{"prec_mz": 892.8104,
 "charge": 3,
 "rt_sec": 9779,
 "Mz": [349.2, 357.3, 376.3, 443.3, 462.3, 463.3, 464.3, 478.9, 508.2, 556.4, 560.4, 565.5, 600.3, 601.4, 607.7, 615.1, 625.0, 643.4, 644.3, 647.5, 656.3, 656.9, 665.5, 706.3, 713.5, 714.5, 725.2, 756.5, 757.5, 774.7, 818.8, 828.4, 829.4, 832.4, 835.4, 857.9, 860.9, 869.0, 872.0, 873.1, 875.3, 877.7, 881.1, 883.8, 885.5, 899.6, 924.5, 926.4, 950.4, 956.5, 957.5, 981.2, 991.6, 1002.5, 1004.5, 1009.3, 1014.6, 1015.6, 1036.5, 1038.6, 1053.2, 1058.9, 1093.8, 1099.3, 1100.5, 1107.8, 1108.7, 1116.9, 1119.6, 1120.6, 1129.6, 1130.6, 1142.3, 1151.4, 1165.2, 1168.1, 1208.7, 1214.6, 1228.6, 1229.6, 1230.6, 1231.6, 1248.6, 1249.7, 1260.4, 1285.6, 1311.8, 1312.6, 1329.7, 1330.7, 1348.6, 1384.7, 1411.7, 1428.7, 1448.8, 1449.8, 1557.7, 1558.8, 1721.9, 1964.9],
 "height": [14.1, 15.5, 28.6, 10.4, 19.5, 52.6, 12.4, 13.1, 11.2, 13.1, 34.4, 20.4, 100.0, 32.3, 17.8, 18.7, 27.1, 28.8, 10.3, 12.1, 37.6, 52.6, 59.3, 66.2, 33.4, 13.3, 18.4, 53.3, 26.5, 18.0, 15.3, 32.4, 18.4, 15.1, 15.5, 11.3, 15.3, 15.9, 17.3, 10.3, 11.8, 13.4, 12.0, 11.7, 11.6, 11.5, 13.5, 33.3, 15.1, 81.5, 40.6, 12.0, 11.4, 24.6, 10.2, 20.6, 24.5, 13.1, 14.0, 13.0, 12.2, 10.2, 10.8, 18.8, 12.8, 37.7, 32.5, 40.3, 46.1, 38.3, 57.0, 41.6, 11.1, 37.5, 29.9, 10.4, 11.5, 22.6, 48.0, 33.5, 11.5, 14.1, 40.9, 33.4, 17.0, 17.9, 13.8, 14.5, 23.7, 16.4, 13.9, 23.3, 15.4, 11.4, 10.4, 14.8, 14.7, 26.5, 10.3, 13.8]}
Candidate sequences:
  [+229.1629]-LVNSIEEDVTVEYGADIHSK[+229.1629]	0.99
Molecular formula: C112[13C]8H192N26[15N]2O40
Monoisotopic mass: 2675.4060 Da
Precursor error: +1.3 ppm
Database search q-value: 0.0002
Protein: Lysine-specific demethylase 5C (KDM5C, P41229)
Residues: 428-447
Measured neutral mass: 2675.409 Da
Residues the ladder does not order: L1-N3
Identified fragments: {"376.3": "y1", "463.3": "y2", "600.3": "y3", "713.5": "y4", "357.3": "y4^2+", "828.4": "y5", "899.6": "y6", "956.5": "y7", "478.9": "y7^2+", "1119.6": "y8", "560.4": "y8^2+", "1248.6": "y9", "625.0": "y9^2+", "1448.8": "y11", "725.2": "y11^2+", "774.7": "y12^2+", "556.4": "b3", "643.4": "b4", "756.5": "b5", "885.5": "b6", "1014.6": "b7", "1129.6": "b8", "1228.6": "b9", "1329.7": "b10", "665.5": "b10^2+", "1428.7": "b11", "1557.7": "b12", "860.9": "b13^2+", "1107.8": "b18^2+", "1151.4": "b19^2+", "1231.6": "y9-17", "656.3": "b10-18^2+", "464.3": "y2 M+1", "601.4": "y3 M+1", "644.3": "b4 M+1", "714.5": "y4 M+1", "757.5": "b5 M+1", "829.4": "y5 M+1", "957.5": "y7 M+1", "1015.6": "b7 M+1", "1120.6": "y8 M+1", "1130.6": "b8 M+1", "1229.6": "b9 M+1", "1249.7": "y9 M+1", "1330.7": "b10 M+1"}

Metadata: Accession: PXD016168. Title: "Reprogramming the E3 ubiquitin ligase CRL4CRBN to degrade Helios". The biological material was derived from Homo sapiens. Conditions of this sample: run type: fraction series; strain: Jurkat; material: cells; health: T-cell acute lymphoblastic leukemia cell line; time: 4 hours; tmt channels: vehicle (DMSO) x3, ALV1 1 µM, ALV2 1 µM; fraction: 5. Digest: trypsin. Mass spectrometer Orbitrap Fusion Lumos, fragmentation CID. Fragment m/z values are accurate only to about 0.5.